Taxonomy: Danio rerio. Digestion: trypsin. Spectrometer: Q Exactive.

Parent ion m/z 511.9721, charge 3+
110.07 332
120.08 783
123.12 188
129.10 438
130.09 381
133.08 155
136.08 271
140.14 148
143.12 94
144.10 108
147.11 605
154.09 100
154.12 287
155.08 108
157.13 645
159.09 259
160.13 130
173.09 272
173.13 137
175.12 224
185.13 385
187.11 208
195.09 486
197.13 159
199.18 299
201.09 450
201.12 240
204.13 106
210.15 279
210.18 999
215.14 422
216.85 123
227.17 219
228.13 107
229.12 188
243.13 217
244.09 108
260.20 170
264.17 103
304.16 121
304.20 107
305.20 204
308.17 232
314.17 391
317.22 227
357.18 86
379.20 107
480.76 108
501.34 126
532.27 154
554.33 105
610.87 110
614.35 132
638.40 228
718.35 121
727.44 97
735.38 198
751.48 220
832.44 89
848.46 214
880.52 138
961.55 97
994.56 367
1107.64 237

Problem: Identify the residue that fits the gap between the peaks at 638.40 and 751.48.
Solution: Delta = 113.08; match: leucine or isoleucine (L/I) (residue mass 113.08).

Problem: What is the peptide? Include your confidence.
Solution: IAELLNELHQLIK (secure)

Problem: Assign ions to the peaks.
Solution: 110.07 is imm H; 129.10 is y1-18; 130.09 is y1-17; 147.11 is y1; 157.13 is a2; 185.13 is b2; 260.20 is y2; 314.17 is b3; 357.18 is int LNE; 379.20 is int LHQ; 501.34 is y4; 554.33 is y9^2; 610.87 is y10^2; 638.40 is y5; 751.48 is y6; 880.52 is y7; 994.56 is y8; 1107.64 is y9